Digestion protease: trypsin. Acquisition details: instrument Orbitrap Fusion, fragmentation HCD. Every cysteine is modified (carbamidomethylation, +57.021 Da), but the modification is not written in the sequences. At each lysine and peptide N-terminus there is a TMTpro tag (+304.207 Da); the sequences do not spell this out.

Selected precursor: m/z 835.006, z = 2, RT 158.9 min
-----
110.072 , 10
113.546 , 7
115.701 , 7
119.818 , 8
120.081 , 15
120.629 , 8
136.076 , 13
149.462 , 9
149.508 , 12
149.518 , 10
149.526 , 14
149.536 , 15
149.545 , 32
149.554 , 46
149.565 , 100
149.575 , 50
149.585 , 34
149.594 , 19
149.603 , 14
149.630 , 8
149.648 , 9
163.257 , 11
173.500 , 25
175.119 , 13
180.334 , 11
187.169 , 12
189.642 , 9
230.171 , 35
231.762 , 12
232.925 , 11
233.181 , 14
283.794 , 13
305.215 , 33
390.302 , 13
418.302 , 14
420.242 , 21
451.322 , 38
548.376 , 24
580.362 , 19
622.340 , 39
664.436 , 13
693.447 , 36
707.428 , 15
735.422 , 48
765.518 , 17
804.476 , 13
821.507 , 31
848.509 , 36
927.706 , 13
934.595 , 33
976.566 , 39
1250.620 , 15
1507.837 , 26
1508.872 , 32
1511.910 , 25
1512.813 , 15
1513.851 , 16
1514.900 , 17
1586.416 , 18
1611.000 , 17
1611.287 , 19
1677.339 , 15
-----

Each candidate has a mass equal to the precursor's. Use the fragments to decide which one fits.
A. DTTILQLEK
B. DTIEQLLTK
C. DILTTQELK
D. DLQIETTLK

Answer: A

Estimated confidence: very high
Peak assignments:
451.32 y1 +K
580.36 y2 +E
693.45 y3 +L
821.51 y4 +Q
934.60 y5 +L
420.24 b1 +D
622.34 b3 +TT
735.42 b4 +I
848.51 b5 +L
976.57 b6 +Q
804.48 y4-NH3
707.43 a4
305.22 cleaved tag